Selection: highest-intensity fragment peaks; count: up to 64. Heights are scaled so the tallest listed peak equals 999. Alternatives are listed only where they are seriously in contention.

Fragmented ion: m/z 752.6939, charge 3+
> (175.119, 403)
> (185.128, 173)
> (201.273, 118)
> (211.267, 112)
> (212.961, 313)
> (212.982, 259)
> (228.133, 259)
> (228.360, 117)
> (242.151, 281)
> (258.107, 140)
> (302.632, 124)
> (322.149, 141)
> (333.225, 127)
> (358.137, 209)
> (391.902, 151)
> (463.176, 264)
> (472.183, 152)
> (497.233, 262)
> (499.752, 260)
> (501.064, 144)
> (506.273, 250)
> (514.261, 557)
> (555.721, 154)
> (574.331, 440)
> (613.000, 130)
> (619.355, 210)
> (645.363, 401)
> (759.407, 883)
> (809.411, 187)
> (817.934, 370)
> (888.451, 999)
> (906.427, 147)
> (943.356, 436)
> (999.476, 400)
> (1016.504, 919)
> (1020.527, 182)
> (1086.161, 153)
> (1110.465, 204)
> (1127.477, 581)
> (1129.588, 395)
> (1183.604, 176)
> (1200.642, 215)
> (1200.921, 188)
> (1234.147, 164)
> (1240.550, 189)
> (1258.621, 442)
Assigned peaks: 175.119: y1 +R | 574.331: y5 | 645.363: y6 +A | 759.407: y7 +N | 888.451: y8 +E | 1016.504: y9 +Q | 1129.588: y10 +I | 1200.642: y11 +A | 817.934: y15^2 | 943.356: b8 | 472.183: b8^2 | 1127.477: b10 +LA | 1240.550: b11 +I | 999.476: y9-NH3 | 499.752: y9-H2O^2 | 1183.604: y11-NH3 | 809.411: y15-NH3^2 | 463.176: b8-H2O^2 | 1110.465: b10-NH3 | 555.721: b10-NH3^2 | 185.128: internal LA | 242.151: internal IQ | 258.107: internal QE | 322.149: internal PSH | 358.137: internal DNQ | 506.273: internal PSHLA | 619.355: internal PSHLAI
Candidate: IDNQC[+47.9847]PSHLAIQENANTLAR (85%)
Chemical formula: C91H150N30O35S
Precursor mass error: -0.1 ppm
Source protein: Fructose-bisphosphate aldolase B (ALDOB, Q3T0S5)
Position in protein: 154-173
Species: Bos taurus

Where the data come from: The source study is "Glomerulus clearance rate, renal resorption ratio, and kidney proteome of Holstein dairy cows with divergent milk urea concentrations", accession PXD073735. The sample derives from Bos taurus. The sample: strain: German Holstein; material: kidney cortex and medulla; medium: total mixed ration, 15% crude protein. Protease used: trypsin. These spectra were measured on Q Exactive HF.